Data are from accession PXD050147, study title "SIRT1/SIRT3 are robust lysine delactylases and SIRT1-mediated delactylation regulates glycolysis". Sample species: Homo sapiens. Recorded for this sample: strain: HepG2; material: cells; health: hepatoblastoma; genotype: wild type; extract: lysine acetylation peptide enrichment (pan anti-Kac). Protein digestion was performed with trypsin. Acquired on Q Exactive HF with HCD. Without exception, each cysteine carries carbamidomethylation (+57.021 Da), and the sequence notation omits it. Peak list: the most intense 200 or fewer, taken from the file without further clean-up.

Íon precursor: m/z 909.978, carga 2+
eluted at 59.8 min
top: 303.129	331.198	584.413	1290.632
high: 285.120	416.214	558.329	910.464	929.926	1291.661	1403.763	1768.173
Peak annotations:
mz,ion
331.198,y3
558.329,y5
1290.632,y12
1403.763,y13
303.129,b3
416.214,b4
285.120,b3-H2O
Match: SSQLLSQDTSLTGK[Acetyl]PSK
Confidence: 90%
Modifications: acetylation on K14
Formula: C76H131N21O30
Calculated monoisotopic mass: 1817.9371 Da
Matched intensity: 65%
Bond coverage: 5 of 16
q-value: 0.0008
Protein: Protein NPAT (NPAT, Q14207)
Position in protein: 530-546
Taxon: Homo sapiens
Observed mass: 1817.941 Da
Order not fixed by the main ion series: S1-Q3, S6-T12, G13-K14, P15-K17